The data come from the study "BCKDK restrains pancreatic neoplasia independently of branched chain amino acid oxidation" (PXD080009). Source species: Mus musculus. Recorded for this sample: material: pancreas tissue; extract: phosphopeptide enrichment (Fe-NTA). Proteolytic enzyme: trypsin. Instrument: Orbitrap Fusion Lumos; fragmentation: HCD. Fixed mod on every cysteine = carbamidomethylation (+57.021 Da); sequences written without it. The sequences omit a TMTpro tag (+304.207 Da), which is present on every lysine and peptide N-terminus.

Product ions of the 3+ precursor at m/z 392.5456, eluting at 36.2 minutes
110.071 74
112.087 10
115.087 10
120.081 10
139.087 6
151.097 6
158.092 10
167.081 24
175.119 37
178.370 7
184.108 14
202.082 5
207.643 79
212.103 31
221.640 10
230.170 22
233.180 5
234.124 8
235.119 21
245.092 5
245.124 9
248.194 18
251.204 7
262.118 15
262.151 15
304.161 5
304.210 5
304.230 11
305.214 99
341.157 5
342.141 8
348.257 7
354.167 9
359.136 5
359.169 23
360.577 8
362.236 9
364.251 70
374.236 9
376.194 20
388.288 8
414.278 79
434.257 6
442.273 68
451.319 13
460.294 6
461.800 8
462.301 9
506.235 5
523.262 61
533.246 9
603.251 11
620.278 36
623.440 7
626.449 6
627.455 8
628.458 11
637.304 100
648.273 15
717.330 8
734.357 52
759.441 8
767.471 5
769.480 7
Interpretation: HPNFNSR
Reliability: confident, 99%
Bonds covered: 6 of 6
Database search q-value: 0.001
Precursor neutral mass: 1174.615 Da
Matched peaks:
110.071 74 Imm-H
112.087 10 Imm-R-NH3
115.087 10 ?
120.081 10 Imm-F
139.087 6 ?
151.097 6 ?
158.092 10 y1-NH3
167.081 24 ?
175.119 37 y1
178.370 7 ?
184.108 14 int(PN-CO)
202.082 5 int(NS)
207.643 79 ?
212.103 31 int(PN)
221.640 10 b1++
230.170 22 ?
233.180 5 ?
234.124 8 int(NF-CO)
235.119 21 ?
245.092 5 ?
245.124 9 y2-NH3
248.194 18 ?
251.204 7 ?
262.118 15 int(NF)
262.151 15 y2
304.161 5 ?
304.210 5 ?
304.230 11 ?
305.214 99 tag ion
341.157 5 ?
342.141 8 ?
348.257 7 ?
354.167 9 ?
359.136 5 ?
359.169 23 y3-NH3
360.577 8 ?
362.236 9 ?
364.251 70 ?
374.236 9 ?
376.194 20 y3
388.288 8 ?
414.278 79 a1
434.257 6 ?
442.273 68 b1
451.319 13 ?
460.294 6 ?
461.800 8 ?
462.301 9 ?
506.235 5 y4-NH3
523.262 61 y4
533.246 9 ?
603.251 11 ?
620.278 36 y5-NH3
623.440 7 ?
626.449 6 ?
627.455 8 ?
628.458 11 ?
637.304 100 y5
648.273 15 ?
717.330 8 y6-NH3
734.357 52 y6
759.441 8 ?
767.471 5 ?
769.480 7 ?